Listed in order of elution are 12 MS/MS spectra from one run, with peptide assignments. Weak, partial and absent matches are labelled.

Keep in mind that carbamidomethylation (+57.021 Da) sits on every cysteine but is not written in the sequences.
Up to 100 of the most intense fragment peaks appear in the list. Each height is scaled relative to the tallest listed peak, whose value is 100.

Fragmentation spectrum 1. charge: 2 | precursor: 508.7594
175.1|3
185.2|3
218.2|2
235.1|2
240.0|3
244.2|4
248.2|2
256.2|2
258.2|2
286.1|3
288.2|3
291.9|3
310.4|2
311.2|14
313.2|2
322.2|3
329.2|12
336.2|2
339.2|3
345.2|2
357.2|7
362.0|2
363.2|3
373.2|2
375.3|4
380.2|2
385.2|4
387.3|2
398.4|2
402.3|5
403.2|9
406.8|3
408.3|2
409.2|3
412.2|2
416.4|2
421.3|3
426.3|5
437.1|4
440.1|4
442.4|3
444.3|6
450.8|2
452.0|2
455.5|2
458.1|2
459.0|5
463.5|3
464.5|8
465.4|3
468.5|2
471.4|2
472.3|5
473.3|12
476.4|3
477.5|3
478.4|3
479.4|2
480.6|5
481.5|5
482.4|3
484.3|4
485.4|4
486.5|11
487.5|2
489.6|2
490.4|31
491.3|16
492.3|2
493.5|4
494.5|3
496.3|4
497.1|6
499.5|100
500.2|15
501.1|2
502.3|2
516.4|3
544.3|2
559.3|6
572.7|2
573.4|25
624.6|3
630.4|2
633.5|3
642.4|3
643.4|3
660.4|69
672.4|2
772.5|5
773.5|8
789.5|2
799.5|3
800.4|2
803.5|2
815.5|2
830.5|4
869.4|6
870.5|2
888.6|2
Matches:
1. AN[Deamidated]GLSGNNIR (prob. 0.98)
Mods: deamidation on N2
Molecular formula: C40H69N15O16
Bonds covered: 8 of 9
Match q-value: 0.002
Observed mass: 1015.504 Da
Fragment annotation: 175.1 (y1+) | 244.2 (b3+) | 288.2 (y2+) | 329.2 (a4+) | 339.2 (b4-H2O+) | 357.2 (b4+) | 402.3 (y3+) | 426.3 (b5-H2O+) | 444.3 (b5+) | 464.5 (y9-H2O++) | 473.3 (y9++ or a6+) | 484.3 (b6-NH3+) | 499.5 (p-H2O++) | 516.4 (y4+) | 573.4 (y5+) | 642.4 (y6-H2O+) | 660.4 (y6+) | 773.5 (y7+) | 830.5 (y8+)

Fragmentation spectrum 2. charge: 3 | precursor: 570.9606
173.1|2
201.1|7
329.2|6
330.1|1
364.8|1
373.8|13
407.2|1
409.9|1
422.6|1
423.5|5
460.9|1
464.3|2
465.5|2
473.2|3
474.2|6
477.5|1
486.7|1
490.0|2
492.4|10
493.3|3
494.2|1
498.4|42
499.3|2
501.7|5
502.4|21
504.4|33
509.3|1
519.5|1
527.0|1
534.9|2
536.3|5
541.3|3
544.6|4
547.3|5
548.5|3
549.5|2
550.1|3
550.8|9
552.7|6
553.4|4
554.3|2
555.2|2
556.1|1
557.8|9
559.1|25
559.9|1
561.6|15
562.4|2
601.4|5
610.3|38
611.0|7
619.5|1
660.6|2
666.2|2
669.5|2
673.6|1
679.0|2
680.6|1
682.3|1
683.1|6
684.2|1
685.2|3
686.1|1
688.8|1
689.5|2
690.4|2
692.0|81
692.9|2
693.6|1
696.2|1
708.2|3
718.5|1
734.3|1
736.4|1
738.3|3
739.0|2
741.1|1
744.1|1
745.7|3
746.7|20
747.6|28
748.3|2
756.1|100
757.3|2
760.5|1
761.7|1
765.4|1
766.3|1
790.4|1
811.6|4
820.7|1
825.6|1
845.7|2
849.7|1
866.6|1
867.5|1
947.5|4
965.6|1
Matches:
1. AEQYSEGTVPLHTLR[Label:13C(6)15N(4)] (prob. 0.99)
Mods: a heavy SILAC label on R15
Molecular formula: C68[13C]6H117N17[15N]4O25
Bonds covered: 7 of 14
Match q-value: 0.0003
Observed mass: 1709.860 Da
Fragment annotation: 173.1 (a2+) | 201.1 (b2+) | 329.2 (b3+) | 373.8 (y6++) | 423.5 (y7++) | 492.4 (b4+) | 493.3 (b4+ isotope) | 502.4 (y9++) | 504.4 (y13+++) | 536.3 (y4+) | 557.8 (y10-H2O++) | 610.3 (y11++) | 692.0 (y12++) | 746.7 (y6+) | 756.1 (y13++) | 947.5 (b9-H2O+)

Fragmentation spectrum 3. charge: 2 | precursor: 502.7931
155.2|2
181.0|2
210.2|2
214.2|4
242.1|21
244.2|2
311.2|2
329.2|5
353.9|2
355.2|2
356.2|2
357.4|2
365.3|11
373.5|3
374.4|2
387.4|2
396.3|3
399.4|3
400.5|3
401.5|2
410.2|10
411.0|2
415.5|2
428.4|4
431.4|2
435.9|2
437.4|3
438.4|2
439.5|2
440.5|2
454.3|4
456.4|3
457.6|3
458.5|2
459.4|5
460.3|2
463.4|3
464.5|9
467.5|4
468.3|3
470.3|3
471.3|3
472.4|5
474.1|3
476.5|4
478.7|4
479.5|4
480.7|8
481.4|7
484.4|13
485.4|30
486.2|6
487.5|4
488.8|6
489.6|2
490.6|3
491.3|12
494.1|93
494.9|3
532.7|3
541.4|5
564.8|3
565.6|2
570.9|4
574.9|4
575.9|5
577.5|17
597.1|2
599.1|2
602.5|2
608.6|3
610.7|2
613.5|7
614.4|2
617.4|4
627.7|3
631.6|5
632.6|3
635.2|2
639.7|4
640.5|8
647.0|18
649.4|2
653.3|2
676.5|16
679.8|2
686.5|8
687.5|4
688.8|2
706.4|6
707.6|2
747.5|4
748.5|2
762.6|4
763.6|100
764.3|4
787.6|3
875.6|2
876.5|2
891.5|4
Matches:
1. [Delta:H(2)C(2)]-SQSVLVFAK (prob. 0.85)
Mods: an acetaldehyde adduct on the N-terminus
Bonds covered: 5 of 8
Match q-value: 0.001
Observed mass: 1003.572 Da
Fragment annotation: 214.2 (a2+) | 242.1 (b2+) | 311.2 (b3-H2O+) | 329.2 (b3+) | 365.3 (y3+) | 410.2 (b4-H2O+) | 411.0 (b4-H2O+ isotope) | 428.4 (b4+) | 464.5 (y4+) | 494.1 (p-H2O++) | 541.4 (b5+) | 577.5 (y5+) | 640.5 (b6+) | 676.5 (y6+) | 763.6 (y7+)

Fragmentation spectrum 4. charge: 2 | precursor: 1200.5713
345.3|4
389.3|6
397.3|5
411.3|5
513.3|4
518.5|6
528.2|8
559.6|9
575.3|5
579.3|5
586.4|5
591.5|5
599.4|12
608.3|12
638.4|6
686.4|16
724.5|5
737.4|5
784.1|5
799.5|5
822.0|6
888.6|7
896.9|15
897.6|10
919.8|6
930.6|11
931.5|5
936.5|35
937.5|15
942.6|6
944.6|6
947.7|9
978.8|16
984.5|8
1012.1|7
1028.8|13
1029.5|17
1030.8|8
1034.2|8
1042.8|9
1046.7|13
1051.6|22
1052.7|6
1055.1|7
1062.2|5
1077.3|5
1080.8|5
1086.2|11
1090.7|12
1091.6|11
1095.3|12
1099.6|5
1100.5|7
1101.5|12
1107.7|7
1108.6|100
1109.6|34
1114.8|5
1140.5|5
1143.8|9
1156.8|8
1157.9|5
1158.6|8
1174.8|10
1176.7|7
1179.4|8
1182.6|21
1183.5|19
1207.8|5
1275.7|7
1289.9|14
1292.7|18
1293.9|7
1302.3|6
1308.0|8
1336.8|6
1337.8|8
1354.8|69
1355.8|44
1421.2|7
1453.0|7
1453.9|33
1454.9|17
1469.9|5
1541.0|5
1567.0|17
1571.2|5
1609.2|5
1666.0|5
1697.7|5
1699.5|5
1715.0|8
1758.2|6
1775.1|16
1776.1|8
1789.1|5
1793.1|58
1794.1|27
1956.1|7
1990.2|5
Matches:
1. NSNEYPEIVFVGN[Deamidated]HLSSTYTK (prob. 0.95)
Mods: deamidation on N13
Molecular formula: C107H158N26O37
Bonds covered: 14 of 20
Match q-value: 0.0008
Observed mass: 2399.128 Da
Fragment annotation: 411.3 (y3+) | 591.5 (b5-NH3+) | 599.4 (y5+) | 608.3 (b5+) | 686.4 (y6+) | 784.1 (y14++) | 799.5 (y7+) | 930.6 (b8-NH3+) | 931.5 (b8-NH3+ isotope) | 936.5 (y8+) | 937.5 (y8+ isotope) | 947.7 (b8+) | 978.8 (y17++) | 1029.5 (b9-NH3+) | 1046.7 (b9+) | 1051.6 (y9+) | 1052.7 (y9+ isotope) | 1090.7 (y10-H2O+) | 1108.6 (y10+) | 1109.6 (y10+ isotope) | 1143.8 (y20++) | 1176.7 (b10-NH3+) | 1207.8 (y11+) | 1275.7 (b11-NH3+) | 1292.7 (b11+) | 1293.9 (b11+ isotope) | 1336.8 (y12-H2O+) | 1337.8 (y12-NH3+) | 1354.8 (y12+) | 1355.8 (y12+ isotope) | 1453.9 (y13+) | 1454.9 (y13+ isotope) | 1567.0 (y14+) | 1715.0 (b15+) | 1775.1 (y16-H2O+) | 1776.1 (y16-H2O+ isotope) | 1793.1 (y16+) | 1794.1 (y16+ isotope) | 1956.1 (y17+)

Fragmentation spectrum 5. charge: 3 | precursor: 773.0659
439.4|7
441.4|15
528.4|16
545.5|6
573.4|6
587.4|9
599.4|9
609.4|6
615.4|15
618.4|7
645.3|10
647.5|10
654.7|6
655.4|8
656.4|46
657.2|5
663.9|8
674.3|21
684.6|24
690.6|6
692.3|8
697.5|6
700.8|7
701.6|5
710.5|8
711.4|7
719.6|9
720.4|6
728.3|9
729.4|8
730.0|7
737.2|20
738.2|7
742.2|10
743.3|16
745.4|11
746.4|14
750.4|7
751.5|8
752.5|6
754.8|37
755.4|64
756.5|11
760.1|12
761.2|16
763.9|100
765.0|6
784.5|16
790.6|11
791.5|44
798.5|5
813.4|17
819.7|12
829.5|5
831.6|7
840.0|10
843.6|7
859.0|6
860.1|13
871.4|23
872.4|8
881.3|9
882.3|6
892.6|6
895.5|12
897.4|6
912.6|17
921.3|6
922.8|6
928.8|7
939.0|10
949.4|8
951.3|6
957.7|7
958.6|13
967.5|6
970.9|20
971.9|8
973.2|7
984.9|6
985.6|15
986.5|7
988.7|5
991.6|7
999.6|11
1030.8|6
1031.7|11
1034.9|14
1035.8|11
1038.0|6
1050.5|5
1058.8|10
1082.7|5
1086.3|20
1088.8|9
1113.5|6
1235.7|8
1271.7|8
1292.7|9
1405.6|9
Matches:
1. TFVEGSAVPSLFGIQQGASGQAR[Label:13C(6)15N(4)] (prob. 0.99)
Mods: a heavy SILAC label on R23
Molecular formula: C95[13C]6H159N25[15N]4O33
Bonds covered: 14 of 22
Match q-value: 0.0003
Observed mass: 2316.176 Da
Fragment annotation: 441.4 (y4+) | 528.4 (y5+) | 599.4 (y6+) | 615.4 (y12++) | 618.4 (b12++) | 656.4 (y7+) | 692.3 (b7+) | 763.9 (y15++) | 784.5 (y8+) | 791.5 (b8+) | 813.4 (y16++) | 831.6 (b16++) | 840.0 (y17-H2O++) | 860.1 (b17++) | 892.6 (y18++) | 895.5 (b18++ or y9-NH3+) | 912.6 (y9+) | 939.0 (b19++) | 985.6 (y20++) | 1031.7 (b21++) | 1082.7 (y11+) | 1088.8 (b11+) | 1235.7 (b12+) | 1292.7 (b13+)

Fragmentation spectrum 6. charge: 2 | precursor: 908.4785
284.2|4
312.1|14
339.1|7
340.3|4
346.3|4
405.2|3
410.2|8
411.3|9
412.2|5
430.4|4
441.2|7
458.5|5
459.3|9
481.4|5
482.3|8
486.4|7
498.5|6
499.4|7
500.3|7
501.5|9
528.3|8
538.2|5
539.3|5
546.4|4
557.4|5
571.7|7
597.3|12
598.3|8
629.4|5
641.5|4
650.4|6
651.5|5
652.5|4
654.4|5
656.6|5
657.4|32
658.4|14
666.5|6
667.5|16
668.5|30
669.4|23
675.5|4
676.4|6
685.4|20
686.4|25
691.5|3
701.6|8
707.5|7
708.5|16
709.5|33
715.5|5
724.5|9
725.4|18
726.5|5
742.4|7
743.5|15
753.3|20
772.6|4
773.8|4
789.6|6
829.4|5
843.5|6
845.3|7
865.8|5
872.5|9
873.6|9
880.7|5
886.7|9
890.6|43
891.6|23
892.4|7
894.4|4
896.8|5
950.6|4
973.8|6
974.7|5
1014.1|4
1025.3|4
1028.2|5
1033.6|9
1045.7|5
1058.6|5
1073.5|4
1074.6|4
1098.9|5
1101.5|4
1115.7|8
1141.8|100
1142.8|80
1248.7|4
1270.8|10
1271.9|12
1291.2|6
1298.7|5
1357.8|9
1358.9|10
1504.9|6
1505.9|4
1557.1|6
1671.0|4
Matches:
1. [Delta:H(2)C(2)]-EGVFSEPASNASIAGLIK (prob. 0.85)
Mods: an acetaldehyde adduct on the N-terminus
Bonds covered: 10 of 17
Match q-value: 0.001
Observed mass: 1814.942 Da
Fragment annotation: 284.2 (a3+) | 312.1 (b3+) | 430.4 (y4+) | 441.2 (b4-H2O+) | 459.3 (b4+) | 501.5 (y5+) | 528.3 (b5-H2O+) | 546.4 (b5+) | 657.4 (b6-H2O+) | 658.4 (b6-H2O+ isotope) | 675.5 (b6+) | 701.6 (y7+) | 753.3 (y15++) | 772.6 (y8+) | 843.5 (b8+) | 886.7 (y9+) | 973.8 (y10+) | 974.7 (y10+ isotope) | 1115.7 (b11+) | 1141.8 (y12+) | 1142.8 (y12+ isotope) | 1270.8 (y13+) | 1298.7 (b13-NH3+) | 1357.8 (y14+) | 1504.9 (y15+) | 1505.9 (y15+ isotope)

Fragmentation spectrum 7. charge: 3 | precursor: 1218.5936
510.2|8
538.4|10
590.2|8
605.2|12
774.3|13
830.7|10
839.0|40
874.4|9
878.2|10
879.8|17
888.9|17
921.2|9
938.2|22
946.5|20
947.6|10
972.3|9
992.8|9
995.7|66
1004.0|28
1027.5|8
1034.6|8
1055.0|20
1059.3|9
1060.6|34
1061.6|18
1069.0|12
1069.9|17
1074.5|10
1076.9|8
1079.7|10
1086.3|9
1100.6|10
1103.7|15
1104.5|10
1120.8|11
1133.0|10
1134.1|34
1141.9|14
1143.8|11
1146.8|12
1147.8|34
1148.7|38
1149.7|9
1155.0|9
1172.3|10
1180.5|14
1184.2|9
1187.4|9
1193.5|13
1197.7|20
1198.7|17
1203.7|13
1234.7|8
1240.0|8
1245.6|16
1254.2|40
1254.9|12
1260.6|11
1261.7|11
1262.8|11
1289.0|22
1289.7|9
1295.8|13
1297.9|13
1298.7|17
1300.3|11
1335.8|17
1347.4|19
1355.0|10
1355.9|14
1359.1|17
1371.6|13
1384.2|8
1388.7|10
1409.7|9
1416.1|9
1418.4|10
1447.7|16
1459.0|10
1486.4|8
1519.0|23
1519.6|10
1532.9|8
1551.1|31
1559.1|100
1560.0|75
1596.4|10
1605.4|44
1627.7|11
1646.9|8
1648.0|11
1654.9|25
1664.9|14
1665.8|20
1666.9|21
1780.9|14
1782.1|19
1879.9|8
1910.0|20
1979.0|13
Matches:
1. SIEAHPNATVQFN[Deamidated]HEVVDFEQLSNGQWEVTVK (prob. 0.60)
2. SIEAHPN[Deamidated]ATVQFNHEVVDFEQLSNGQWEVTVK (prob. 0.10)
3. SIEAHPNATVQ[Deamidated]FNHEVVDFEQLSNGQWEVTVK (prob. 0.05)
The site of the modification is ambiguous.
Observed mass: 3652.759 Da
Fragment annotation, assuming the first: 538.4 (b5+) | 839.0 (b15++) | 938.2 (b17++) | 946.5 (y8+) | 947.6 (y8+ isotope) | 995.7 (b18++) | 1060.6 (y9+) | 1061.6 (y9+ isotope) | 1069.0 (b19++) | 1147.8 (y10+) | 1148.7 (b11+) | 1149.7 (b11+ isotope) | 1180.5 (y20++) | 1197.7 (b21++) | 1260.6 (y11+) | 1295.8 (b12+) | 1297.9 (b23++) | 1355.0 (b24++) | 1388.7 (y12+) | 1559.1 (y27++) | 1627.7 (y28++) | 1646.9 (y14-H2O+) | 1664.9 (y14+)

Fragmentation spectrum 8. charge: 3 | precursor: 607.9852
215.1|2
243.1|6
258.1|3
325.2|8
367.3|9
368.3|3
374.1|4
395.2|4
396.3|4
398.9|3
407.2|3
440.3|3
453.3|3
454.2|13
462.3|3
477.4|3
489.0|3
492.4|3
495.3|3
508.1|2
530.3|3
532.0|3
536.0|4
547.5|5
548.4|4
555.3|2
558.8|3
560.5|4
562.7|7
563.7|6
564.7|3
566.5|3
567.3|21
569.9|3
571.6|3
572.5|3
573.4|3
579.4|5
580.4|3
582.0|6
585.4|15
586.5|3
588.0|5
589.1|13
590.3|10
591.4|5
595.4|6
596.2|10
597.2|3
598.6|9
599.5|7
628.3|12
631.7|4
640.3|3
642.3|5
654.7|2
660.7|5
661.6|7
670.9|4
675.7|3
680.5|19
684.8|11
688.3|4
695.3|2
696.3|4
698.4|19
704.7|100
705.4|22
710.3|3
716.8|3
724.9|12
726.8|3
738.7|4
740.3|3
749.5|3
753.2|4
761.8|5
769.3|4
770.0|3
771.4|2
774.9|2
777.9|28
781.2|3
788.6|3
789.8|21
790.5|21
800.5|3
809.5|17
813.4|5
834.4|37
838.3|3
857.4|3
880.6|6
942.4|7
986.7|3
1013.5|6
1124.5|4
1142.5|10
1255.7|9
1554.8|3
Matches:
1. LEMPQVDEAELLEGLK[Label:13C(6)15N(2)] (prob. 0.99)
Mods: a heavy SILAC label on K16
Molecular formula: C73[13C]6H132N16[15N]2O28S
Bonds covered: 12 of 15
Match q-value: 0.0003
Observed mass: 1820.934 Da
Fragment annotation: 243.1 (b2+) | 325.2 (y3+) | 374.1 (b3+) | 454.2 (y4+) | 567.3 (y5+) | 628.3 (b11++) | 680.5 (y6+) | 684.8 (b12++) | 698.4 (b6+) | 724.9 (y13++) | 749.5 (b13++) | 777.9 (b14++) | 790.5 (y14++) | 809.5 (y7+) | 813.4 (b7+) | 834.4 (b15++) | 880.6 (y8+) | 942.4 (b8+) | 1013.5 (b9+) | 1142.5 (b10+) | 1255.7 (b11+) | 1554.8 (b14+)

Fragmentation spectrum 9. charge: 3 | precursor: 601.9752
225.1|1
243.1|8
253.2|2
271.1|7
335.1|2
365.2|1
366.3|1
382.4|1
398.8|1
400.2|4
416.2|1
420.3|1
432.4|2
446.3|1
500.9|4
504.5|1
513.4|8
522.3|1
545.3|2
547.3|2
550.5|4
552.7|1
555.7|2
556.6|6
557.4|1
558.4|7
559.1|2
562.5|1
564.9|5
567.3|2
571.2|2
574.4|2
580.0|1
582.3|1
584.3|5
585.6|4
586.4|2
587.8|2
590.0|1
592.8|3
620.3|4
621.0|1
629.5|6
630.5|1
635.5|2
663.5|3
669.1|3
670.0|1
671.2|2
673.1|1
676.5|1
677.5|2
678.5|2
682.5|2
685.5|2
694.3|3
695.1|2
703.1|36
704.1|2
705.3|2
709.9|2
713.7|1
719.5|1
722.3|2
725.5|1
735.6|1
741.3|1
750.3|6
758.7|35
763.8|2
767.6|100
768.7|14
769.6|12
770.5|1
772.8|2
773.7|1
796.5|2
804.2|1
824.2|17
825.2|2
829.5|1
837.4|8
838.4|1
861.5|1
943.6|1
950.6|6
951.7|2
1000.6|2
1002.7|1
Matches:
1. [Delta:H(2)C(2)]-MLEFEQGFNHLATLK (prob. 0.85)
Mods: an acetaldehyde adduct on the N-terminus
Bonds covered: 10 of 14
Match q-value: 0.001
Observed mass: 1802.904 Da
Fragment annotation: 271.1 (b2+) | 400.2 (b3+) | 500.9 (y9++) | 545.3 (y5+) | 547.3 (b4+) | 564.9 (y10++) | 629.5 (y11++) | 703.1 (y12++) | 722.3 (b12++) | 758.7 (y13-H2O++ or y13-NH3++) | 767.6 (y13++) | 772.8 (b13++) | 796.5 (y7+) | 824.2 (y14++) | 1000.6 (y9+)

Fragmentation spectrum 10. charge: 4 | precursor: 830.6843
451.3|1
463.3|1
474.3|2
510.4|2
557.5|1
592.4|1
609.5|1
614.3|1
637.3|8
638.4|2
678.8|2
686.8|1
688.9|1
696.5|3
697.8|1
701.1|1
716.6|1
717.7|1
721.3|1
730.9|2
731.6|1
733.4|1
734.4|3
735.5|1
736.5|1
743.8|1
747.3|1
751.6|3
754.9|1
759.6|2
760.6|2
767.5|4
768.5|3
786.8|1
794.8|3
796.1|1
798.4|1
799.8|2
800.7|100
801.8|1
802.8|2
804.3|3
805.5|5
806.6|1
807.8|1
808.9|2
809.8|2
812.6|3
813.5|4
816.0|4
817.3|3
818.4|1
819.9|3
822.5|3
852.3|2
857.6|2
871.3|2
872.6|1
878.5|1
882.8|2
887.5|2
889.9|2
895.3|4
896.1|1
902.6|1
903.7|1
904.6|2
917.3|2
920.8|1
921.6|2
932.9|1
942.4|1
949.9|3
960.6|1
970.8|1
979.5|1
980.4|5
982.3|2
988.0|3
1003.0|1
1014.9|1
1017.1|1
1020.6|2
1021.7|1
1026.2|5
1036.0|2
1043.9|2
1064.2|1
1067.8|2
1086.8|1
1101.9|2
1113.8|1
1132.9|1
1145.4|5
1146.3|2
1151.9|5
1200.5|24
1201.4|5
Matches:
1. [Delta:H(2)C(2)]-AFDNYNAVPPATGIVHQVNLEYLASVVHVR (prob. 0.80)
Observed mass: 3318.708 Da
Fragment annotation: 637.3 (b5+) | 638.4 (b5+ isotope) | 696.5 (y6+) | 734.4 (b6-NH3+) | 735.5 (b6-NH3+ isotope) | 751.6 (b6+) | 767.5 (y7+) | 800.7 (y22+++) | 805.5 (b7-NH3+) | 806.6 (b7-NH3+ isotope) | 822.5 (b7+) | 921.6 (b8+) | 1151.9 (y21++) | 1200.5 (y22++)

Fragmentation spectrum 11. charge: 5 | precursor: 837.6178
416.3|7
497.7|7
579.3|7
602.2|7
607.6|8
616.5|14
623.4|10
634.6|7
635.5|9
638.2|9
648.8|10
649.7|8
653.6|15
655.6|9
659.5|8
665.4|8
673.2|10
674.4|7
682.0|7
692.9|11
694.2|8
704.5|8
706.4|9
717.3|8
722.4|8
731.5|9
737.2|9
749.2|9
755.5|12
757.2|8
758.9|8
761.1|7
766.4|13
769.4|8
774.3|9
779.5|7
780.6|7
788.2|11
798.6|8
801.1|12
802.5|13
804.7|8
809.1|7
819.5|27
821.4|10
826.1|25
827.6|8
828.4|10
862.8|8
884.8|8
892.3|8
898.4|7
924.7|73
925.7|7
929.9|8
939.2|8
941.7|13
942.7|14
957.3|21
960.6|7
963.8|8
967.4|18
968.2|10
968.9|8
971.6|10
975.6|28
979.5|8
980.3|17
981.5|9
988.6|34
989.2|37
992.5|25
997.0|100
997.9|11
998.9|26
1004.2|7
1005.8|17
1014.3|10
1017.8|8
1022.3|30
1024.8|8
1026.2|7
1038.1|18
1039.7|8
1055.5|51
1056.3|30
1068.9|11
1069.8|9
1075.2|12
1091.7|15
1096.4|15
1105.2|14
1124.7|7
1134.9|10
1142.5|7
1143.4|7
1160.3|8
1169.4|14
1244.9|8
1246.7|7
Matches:
1. VTNSITHN[Deamidated]ISQNEDKISQVVQWSNVAMEIADKWQNR (prob. 0.30)
2. VTNSITHNISQN[Deamidated]EDKISQVVQWSNVAMEIADKWQNR (prob. 0.20)
3. VTN[Deamidated]SITHNISQNEDKISQVVQWSNVAMEIADKWQNR (prob. 0.15)
4. VTNSITHNISQ[Deamidated]NEDKISQVVQWSNVAMEIADKWQNR (prob. 0.05)
The site of the modification is ambiguous.
Observed mass: 4183.053 Da
Fragment annotation, assuming the first: 731.5 (y5+) | 828.4 (y6-H2O+) | 924.7 (y15++) | 988.6 (y16++) | 997.0 (y25+++ or b18-H2O++) | 1055.5 (b19++) | 1105.2 (b20++)

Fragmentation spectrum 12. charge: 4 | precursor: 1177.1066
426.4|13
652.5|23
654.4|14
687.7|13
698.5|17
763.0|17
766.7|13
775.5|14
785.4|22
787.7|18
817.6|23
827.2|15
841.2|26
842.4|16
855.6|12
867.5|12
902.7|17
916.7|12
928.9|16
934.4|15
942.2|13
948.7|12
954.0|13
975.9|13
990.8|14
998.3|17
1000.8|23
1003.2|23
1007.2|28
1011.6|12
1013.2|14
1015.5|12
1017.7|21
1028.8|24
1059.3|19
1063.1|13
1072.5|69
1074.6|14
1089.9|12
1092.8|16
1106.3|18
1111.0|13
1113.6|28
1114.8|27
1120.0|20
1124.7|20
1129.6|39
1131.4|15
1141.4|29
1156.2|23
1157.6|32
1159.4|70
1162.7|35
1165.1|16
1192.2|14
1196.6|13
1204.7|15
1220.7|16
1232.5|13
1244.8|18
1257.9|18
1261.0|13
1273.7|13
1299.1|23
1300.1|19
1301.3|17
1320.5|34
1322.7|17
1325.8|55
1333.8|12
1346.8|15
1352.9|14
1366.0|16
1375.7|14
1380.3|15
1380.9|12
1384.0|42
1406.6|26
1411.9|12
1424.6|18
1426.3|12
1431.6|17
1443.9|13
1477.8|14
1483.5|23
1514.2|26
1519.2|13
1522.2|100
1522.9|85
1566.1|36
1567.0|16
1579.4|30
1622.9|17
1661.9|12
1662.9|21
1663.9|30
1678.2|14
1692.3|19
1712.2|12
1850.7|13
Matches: no reliable match
Observed mass: 4704.397 Da

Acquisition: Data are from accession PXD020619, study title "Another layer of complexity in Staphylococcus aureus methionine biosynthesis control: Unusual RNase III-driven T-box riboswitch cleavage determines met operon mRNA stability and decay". The sample under study is from Staphylococcus aureus subsp. aureus str. Newman. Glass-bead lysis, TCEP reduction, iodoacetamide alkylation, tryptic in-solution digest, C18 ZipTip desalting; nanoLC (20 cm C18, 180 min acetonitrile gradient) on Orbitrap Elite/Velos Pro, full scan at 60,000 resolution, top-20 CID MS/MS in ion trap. Proteins were digested with trypsin. The technique used to fragment the peptides was CID. Fragment masses are of low resolution, good to about 0.5 m/z.